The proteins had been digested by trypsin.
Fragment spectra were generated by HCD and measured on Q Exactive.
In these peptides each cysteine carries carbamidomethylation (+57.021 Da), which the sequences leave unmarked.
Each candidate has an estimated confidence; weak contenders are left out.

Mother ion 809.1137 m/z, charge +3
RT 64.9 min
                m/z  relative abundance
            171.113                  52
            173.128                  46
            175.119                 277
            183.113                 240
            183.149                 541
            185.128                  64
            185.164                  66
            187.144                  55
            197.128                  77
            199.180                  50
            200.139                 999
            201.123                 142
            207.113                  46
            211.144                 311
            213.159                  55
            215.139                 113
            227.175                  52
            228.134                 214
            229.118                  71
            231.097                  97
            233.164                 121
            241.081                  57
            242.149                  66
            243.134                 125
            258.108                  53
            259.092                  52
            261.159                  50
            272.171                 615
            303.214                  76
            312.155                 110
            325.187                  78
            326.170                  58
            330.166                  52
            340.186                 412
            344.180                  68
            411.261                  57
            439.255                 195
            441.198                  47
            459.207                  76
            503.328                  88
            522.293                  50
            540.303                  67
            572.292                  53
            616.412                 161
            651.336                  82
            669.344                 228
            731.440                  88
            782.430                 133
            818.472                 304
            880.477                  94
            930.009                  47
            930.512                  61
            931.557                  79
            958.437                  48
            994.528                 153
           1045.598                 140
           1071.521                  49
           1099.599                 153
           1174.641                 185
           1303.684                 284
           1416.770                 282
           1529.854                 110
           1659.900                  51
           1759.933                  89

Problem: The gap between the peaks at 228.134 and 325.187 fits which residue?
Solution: Observed difference: 97.053. Matching residue: proline (P). Residue mass: 97.053.

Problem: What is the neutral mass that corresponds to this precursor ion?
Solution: In daltons, 2424.319, from (m/z − 1.00728) × 3.

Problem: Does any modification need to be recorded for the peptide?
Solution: None to report.

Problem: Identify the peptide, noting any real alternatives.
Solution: NLPIEVTEILEENLSDLTVKR
Confidence: confident, 99%

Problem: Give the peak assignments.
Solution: internal VT-CO (173.128), y1 (175.119), internal VT-H2O (183.113), internal LP-CO (183.149), internal LT-CO (187.144), internal LT-H2O (197.128), internal IL-CO (199.180), a2 (200.139), internal VT (201.123), internal LP (211.144), internal LT (215.139), internal IL (227.175), b2 (228.134), internal EV (229.118), internal TE (231.097), internal EE-H2O (241.081), internal IE (243.134), internal EE (259.092), y2 (303.214), internal EVT-H2O (312.155), b3 (325.187), internal TEI-H2O (326.170), internal EVT (330.166), internal PIE (340.186), internal TEI (344.180), internal PIEV (439.255), internal EVTE (459.207), y4 (503.328), internal PIEVT (540.303), y5 (616.412), internal PIEVTE (669.344), y6 (731.440), y7 (818.472), y15²⁺ (880.477), y16²⁺ (930.009), y16²⁺+i (930.512), y8 (931.557), y17²⁺ (994.528), y9 (1045.598), y19²⁺ (1099.599), y10 (1174.641), y11 (1303.684), y12 (1416.770), y13 (1529.854), y15 (1759.933)

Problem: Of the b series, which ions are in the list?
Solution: b2 and b3.

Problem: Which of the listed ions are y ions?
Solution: y1, y2, y4, y5, y6, y7, y8, y9, y10, y11, y12, y13, y15, y16, y17 and y19.

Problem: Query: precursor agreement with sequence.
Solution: Theoretical m/z = 809.1110, thus error = +3.3 ppm.